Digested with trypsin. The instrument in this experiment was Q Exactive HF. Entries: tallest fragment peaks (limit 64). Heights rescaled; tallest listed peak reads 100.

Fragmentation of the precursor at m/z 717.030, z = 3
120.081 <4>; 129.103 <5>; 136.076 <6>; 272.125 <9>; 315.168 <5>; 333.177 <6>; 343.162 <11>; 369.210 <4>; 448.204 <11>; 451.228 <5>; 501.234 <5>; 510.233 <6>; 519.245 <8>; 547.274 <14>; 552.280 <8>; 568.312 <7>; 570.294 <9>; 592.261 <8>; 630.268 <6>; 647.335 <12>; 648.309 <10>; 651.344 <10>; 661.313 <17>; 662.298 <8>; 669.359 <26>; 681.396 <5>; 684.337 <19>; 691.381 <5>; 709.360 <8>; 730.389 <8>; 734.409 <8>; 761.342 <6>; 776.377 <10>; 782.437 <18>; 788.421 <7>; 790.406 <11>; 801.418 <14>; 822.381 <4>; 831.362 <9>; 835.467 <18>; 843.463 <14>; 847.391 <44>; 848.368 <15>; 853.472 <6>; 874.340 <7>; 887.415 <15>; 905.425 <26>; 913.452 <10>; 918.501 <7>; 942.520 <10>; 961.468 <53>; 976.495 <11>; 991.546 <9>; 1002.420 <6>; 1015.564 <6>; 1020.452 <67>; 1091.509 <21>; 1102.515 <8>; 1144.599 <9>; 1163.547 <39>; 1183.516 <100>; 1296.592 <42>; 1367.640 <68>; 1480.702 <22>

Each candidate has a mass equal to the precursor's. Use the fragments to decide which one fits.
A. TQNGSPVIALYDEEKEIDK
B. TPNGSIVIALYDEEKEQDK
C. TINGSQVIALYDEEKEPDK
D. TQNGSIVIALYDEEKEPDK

The answer is B.

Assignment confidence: very high, 99%
Fragment matches: 1183.516 [y9], 1367.640 [y11], 1020.452 [y8], 1296.592 [y10], 905.425 [y7], 669.359 [b7], 1480.702 [y12], 782.437 [b8], 835.467 [b9-H2O], 887.415 [y7-H2O], 647.335 [y5], 790.406 [y13(2+)], 651.344 [b7-H2O], 776.377 [y6], 570.294 [b6], 592.261 [y9(2+)], 519.245 [y4], 552.280 [b6-H2O], 568.312 [int PNGSIV], 136.076 [immonium Y], 853.472 [b9], 1002.420 [y8-H2O], 501.234 [y4-H2O], 315.168 [y5-H2O(2+)], 129.103 [y1-H2O]
Apparently also in the isolation window: DGVAMLWDVNEGK, charge 2, m/z 717.34; its peaks: 272.125 [b3], 333.177 [y3], 343.162 [b4], 661.313 [y6]